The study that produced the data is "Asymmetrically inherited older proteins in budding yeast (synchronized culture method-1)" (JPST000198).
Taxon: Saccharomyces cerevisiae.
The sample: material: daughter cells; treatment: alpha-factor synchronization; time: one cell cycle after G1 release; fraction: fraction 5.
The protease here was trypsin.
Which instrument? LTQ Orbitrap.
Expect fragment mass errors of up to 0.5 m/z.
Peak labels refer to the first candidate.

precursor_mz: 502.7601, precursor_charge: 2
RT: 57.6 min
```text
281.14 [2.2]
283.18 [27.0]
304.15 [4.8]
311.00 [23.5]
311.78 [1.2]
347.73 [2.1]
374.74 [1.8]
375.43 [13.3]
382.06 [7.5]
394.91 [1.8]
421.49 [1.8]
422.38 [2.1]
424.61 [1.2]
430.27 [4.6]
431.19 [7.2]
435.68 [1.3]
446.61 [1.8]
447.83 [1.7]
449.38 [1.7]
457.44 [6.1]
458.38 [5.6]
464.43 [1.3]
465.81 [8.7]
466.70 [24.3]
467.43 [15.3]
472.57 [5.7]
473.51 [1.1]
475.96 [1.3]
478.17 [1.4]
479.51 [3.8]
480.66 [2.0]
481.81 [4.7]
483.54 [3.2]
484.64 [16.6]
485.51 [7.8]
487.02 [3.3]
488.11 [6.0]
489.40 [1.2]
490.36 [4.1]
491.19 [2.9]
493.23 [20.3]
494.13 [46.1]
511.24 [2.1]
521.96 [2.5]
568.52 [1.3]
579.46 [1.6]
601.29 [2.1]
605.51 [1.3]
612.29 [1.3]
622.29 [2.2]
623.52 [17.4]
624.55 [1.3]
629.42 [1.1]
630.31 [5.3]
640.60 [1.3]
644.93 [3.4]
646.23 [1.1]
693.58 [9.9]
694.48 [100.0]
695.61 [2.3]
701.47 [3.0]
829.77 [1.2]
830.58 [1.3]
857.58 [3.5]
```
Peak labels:
y5: 623.52
y6: 694.48
b2: 311.00
b3: 382.06
b4: 511.24
b4-H2O: 493.23
a2: 283.18
y5 M+1: 624.55
y6 M+1: 695.61
Match: FYAELAER[Label:13C(6)] - 99%
Modifications: a heavy SILAC label on R8 | Calculated monoisotopic mass: 1003.5070 Da | Mass error: -1.4 ppm | Bond coverage: 3 of 7 | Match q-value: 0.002 | From protein: Cytochrome c oxidase subunit 9, mitochondrial (COX9, P07255) | Taxon: Saccharomyces cerevisiae | Neutral mass: 1003.506 Da